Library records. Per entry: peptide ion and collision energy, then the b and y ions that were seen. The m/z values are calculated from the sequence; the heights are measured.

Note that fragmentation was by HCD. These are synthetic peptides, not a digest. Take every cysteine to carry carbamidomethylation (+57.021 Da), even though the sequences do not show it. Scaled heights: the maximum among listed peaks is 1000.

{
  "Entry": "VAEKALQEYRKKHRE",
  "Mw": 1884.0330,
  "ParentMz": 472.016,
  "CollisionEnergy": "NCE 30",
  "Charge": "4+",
  "peak_list": {"148.060": [40, "y1"], "171.113": [60, "b2"], "339.530": [20, "y7+++"], "441.220": [20, "y3"], "462.925": [10, "y10+++"], "486.604": [20, "y11+++"], "508.791": [90, "y7++"], "529.302": [200, "y12+++"], "569.315": [10, "y4"], "572.316": [220, "y13+++"], "573.312": [130, "y8++"], "595.995": [1000, "y14+++"], "637.342": [120, "y9++"], "693.884": [120, "y10++"], "729.402": [330, "y11++"], "793.450": [110, "y12++"]}
}

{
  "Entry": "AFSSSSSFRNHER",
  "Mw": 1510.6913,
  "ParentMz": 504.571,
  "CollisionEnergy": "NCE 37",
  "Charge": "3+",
  "peak_list": {"175.119": [240, "y1"], "219.113": [130, "b2"], "304.162": [20, "y2"], "441.220": [20, "y3"], "473.236": [20, "y7++"], "516.752": [40, "y8++"], "536.246": [10, "b10++"], "555.263": [50, "y4"], "560.268": [140, "y9++"], "603.784": [240, "y10++"], "647.300": [1000, "y11++"], "720.834": [80, "y12++"]}
}

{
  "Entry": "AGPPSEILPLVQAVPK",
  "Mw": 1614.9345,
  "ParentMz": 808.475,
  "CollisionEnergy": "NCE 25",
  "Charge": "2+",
  "peak_list": {"226.119": [50, "b3"], "244.166": [170, "y2"], "323.171": [20, "b4"], "343.234": [10, "y3"], "410.203": [10, "b5"], "414.271": [10, "y4"], "539.246": [60, "b6"], "542.330": [30, "y5"], "652.330": [100, "b7"], "744.445": [1000, "y14++"], "765.414": [140, "b8"], "772.956": [30, "y15++"], "851.535": [220, "y8"], "964.619": [100, "y9"], "1074.619": [20, "b11"], "1077.703": [60, "y10"], "1206.746": [20, "y11"], "1293.778": [20, "y12"], "1372.783": [30, "b14"], "1390.830": [90, "y13"]}
}

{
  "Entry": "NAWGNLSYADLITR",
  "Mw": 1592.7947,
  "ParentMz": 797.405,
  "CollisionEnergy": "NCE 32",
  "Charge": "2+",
  "peak_list": {"175.119": [90, "y1"], "186.087": [210, "b2"], "276.167": [110, "y2"], "372.167": [340, "b3"], "389.251": [100, "y3"], "429.188": [100, "b4"], "502.335": [340, "y4"], "543.231": [30, "b5"], "617.362": [140, "y5"], "656.315": [60, "b6"], "688.399": [290, "y6"], "704.865": [20, "y12++"], "851.462": [440, "y7"], "938.494": [1000, "y8"], "1051.578": [320, "y9"], "1165.621": [300, "y10"], "1222.643": [970, "y11"], "1408.722": [160, "y12"]}
}

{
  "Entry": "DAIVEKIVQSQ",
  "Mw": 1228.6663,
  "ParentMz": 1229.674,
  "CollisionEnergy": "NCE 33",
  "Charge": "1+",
  "peak_list": {"147.076": [20, "y1"], "187.071": [90, "b2"], "234.108": [40, "y2"], "300.155": [1000, "b3"], "362.167": [30, "y3"], "399.224": [630, "b4"], "461.235": [20, "y4"], "528.266": [540, "b5"], "656.361": [190, "b6"], "702.414": [160, "y6"], "769.445": [950, "b7"], "831.457": [70, "y7"], "868.514": [340, "b8"], "930.525": [30, "y8"], "996.572": [80, "b9"], "1083.604": [30, "b10"], "1114.647": [20, "y10"]}
}